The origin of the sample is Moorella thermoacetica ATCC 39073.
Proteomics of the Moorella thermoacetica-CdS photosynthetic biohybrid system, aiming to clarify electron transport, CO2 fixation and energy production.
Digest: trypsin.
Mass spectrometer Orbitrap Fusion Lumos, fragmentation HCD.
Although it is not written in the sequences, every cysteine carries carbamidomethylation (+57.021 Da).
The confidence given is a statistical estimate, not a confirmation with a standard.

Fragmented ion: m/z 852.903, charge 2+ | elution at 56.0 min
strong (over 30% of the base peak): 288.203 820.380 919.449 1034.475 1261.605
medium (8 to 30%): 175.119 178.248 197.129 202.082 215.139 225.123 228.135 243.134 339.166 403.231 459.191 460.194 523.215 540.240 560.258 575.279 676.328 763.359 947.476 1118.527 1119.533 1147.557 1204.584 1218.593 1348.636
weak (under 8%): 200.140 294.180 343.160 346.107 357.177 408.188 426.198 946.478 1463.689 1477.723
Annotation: 175.119 is y1, 200.140 is LN-CO internal, 202.082 is NS internal, 215.139 is a2, 225.123 is b2-H2O, 228.135 is LN internal, 243.134 is b2, 288.203 is y2, 339.166 is b3-H2O, 343.160 is GGLD internal, 357.177 is b3, 403.231 is y3, 426.198 is b4-H2O, 540.240 is b6-H2O, 575.279 is y5, 676.328 is y6, 763.359 is y7, 820.380 is y8, 919.449 is y9, 1034.475 is y10, 1147.557 is y11, 1204.584 is y12, 1261.605 is y13, 1348.636 is y14
Suggested sequence: ELNSGGLDVGSTGDDLR
Conf.: confident
Modified residues: none
Chemical formula: C68H113N21O30
Calculated mass: 1703.7962 Da
Share of listed intensity explained: 77%
Precursor neutral mass: 1703.791 Da
Residues the ladder does not order: E1-L2, G13-D14